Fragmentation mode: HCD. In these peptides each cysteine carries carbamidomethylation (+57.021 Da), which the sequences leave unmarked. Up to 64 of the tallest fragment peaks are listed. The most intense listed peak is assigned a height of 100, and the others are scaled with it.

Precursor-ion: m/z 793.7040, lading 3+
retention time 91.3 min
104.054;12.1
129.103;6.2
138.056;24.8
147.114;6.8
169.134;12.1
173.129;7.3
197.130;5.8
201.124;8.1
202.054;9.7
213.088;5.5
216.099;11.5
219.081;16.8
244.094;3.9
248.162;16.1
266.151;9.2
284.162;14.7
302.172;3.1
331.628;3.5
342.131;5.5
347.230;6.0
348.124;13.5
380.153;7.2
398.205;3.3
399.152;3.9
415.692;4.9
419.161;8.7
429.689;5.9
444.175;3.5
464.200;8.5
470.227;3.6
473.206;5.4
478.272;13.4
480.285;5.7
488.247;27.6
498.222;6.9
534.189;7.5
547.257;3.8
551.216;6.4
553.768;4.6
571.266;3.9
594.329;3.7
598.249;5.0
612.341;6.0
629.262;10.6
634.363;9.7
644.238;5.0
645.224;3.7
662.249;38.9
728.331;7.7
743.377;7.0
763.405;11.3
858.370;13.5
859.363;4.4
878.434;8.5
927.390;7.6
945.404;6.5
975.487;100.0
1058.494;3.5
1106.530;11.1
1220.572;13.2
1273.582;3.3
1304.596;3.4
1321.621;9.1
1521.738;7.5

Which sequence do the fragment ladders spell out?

The precursor appears at m/z 793.7040 with charge 3+; its neutral mass is 2378.090 Da.

Stepping through the y ions from the C-terminus, beginning from water plus a proton (19.018):
y1 147.114: +128.096 = K
y2 248.162: +101.048 = T
y3 347.230: +99.068 = V
y4 478.272: +131.042 = M
y? 634.363: +156.091 = a gap that could be R, or G + V
y? 763.405: +129.042 = E
y? 878.434: +115.029 = D
y? 975.487: +97.053 = P
y? 1106.530: +131.043 = M
y? 1220.572: +114.042 = N
y? 1321.621: +101.049 = T
y? 1521.738: +200.117 = a gap that could be L/I + S, or T + V
What remains between the final y ion and the whole peptide (MH+)? 857.36 = a gap (residues unknown)

In the b series, reading runs from the N-terminus and begins at a proton (1.007):
b2 219.081: +218.074 = a gap that could be A + M(+15.99), or M + S
b3 348.124: +129.043 = E
b4 419.161: +71.037 = A
b5 534.189: +115.028 = D
b6 662.249: +128.060 = Q
b8 858.370: +196.121 = a gap that could be P + V
b9 945.404: +87.034 = S
b10 1058.494: +113.090 = L/I
b12 1273.582: +215.088 = a gap that could be N + T, or Q + S

Combined: {218.074}EADQ{196.121}SLTNMPDE{156.091}MVTK. These steps give only the mass of each gap. Mass does not tell L from I, so L stands for either.

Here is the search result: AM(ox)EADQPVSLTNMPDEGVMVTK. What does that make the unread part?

218.074 Da is AM(ox), whose residues add up to 218.073.
196.121 Da is PV, whose residues add up to 196.121.
156.091 Da is GV, whose residues add up to 156.090.
Its calculated mass is 2378.080 Da, and the precursor gives 2378.090.

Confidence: almost certain, 99%
Annotation: 975.487 -> y9; 662.249 -> b6; 488.247 -> y9++; 219.081 -> b2; 248.162 -> y2; 284.162 -> PVS internal; 858.370 -> b8; 348.124 -> b3; 478.272 -> y4; 1220.572 -> y11; 104.054 -> immonium M; 169.134 -> PV-CO internal; 216.099 -> TN internal; 763.405 -> y7; 1106.530 -> y10; 629.262 -> PDEGVM internal; 634.363 -> y6; 266.151 -> PVS-H2O internal; 1321.621 -> y12; 419.161 -> b4; 878.434 -> y8; 201.124 -> SL internal; 927.390 -> b9-H2O; 534.189 -> b5; 1521.738 -> y14; 173.129 -> SL-CO internal; 498.222 -> PDEGV internal; 147.114 -> y1; 945.404 -> b9; 129.103 -> y1-H2O; 612.341 -> PVSLTN internal; 347.230 -> y3; 197.130 -> PV internal; 213.088 -> PD internal; 342.131 -> PDE internal; 644.238 -> b6-H2O; 598.249 -> b6-CH4SO; 553.768 -> y10++; 244.094 -> DQ internal; 399.152 -> PDEG internal; 645.224 -> b6-NH3; 444.175 -> EADQ internal; 1058.494 -> b10; 1304.596 -> y12-NH3; 1273.582 -> b12; 302.172 -> SLT internal